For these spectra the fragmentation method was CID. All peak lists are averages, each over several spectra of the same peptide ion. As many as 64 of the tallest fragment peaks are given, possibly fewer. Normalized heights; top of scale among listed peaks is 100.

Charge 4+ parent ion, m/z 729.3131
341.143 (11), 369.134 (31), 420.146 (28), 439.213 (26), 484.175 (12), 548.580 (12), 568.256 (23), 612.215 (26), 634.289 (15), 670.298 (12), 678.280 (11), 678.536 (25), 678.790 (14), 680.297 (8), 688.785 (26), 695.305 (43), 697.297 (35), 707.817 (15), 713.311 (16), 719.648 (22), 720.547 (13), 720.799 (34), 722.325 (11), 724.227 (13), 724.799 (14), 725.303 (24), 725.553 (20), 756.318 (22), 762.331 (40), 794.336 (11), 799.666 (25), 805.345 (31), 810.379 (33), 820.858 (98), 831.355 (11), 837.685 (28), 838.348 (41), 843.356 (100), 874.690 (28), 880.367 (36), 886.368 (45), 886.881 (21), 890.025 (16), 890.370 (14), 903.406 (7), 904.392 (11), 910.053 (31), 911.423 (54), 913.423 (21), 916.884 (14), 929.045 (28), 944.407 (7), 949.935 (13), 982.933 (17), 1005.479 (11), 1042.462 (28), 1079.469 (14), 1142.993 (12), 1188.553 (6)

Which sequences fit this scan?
{"EGAENEEEEKEPEDKEMTLEEYEK": "99%"}

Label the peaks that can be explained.
369.134	b4-H2O
439.213	y3
568.256	y4
612.215	b6-H2O
697.297	y5
707.817	y11++
724.799	precursor-H2O++++
762.331	y18+++
805.345	y19+++
810.379	y6
820.858	y13++
843.356	y20+++
880.367	b22+++
886.368	y21+++
910.053	y22+++
911.423	y7
929.045	y23+++
1042.462	y8
1142.993	y18++

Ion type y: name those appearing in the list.
y3, y4, y5, y6, y7, y8, y11, y13, y18, y19, y20, y21, y22 and y23.

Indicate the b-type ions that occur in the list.
b22.